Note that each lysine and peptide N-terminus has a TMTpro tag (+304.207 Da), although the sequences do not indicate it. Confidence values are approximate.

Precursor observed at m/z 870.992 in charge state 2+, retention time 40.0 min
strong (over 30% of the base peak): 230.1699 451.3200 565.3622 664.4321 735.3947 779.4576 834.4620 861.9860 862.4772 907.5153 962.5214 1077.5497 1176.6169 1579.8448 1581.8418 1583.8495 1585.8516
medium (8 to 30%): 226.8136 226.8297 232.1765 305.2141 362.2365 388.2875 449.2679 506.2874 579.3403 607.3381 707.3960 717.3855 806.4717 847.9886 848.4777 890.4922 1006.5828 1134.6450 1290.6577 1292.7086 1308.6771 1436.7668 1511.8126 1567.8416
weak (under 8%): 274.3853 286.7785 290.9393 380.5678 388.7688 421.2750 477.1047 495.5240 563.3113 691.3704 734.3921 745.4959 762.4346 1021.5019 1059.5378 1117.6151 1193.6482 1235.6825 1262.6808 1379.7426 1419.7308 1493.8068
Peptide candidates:
1. GSGTQVQDVNK, 0.99
Elemental formula: C61[13C]14H127N17[15N]4O25
Theoretical neutral mass: 1739.9663 Da
From protein: Signal recognition particle protein (srp54, Q6ML93)
Protein's organism: Bdellovibrio bacteriovorus
Measured neutral mass: 1739.969 Da
Order not fixed by the main ion series: none
Assigned peaks: 1077.5497 -> b_8 | 664.4321 -> y_3 | 735.3947 -> b_5 | 862.4772 -> precursor-NH3^2 | 834.4620 -> b_6 | 565.3622 -> y_2 | 907.5153 -> y_5 | 779.4576 -> y_4 | 451.3200 -> y_1 | 1176.6169 -> b_9 | 962.5214 -> b_7 | 861.9860 -> precursor-H2O^2 | 305.2141 -> cleaved tag | 607.3381 -> b_4 | 1006.5828 -> y_6 | 449.2679 -> b_2 | 1290.6577 -> b_10 | 806.4717 -> a_6 | 362.2365 -> b_1 | 707.3960 -> a_5 | 890.4922 -> y_5-NH3 | 1292.7086 -> y_9 | 1134.6450 -> y_7 | 579.3403 -> a_4 | 717.3855 -> b_5-H2O | 506.2874 -> b_3 | 1379.7426 -> y_10 | 762.4346 -> y_4-NH3 | 1117.6151 -> y_7-NH3 | 1059.5378 -> b_8-H2O | 1235.6825 -> y_8 | 421.2750 -> a_2

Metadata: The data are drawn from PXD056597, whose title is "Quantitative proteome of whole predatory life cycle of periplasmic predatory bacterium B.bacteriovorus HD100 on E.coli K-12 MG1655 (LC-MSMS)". The sample is from Bdellovibrio bacteriovorus HD100. Recorded for this sample: strain: HD100 and K-12 MG1655; material: cell pellet; genotype: wild type; medium: Ca/HEPES buffer. Protease: trypsin. Tandem mass spectra were obtained on Orbitrap Fusion Lumos.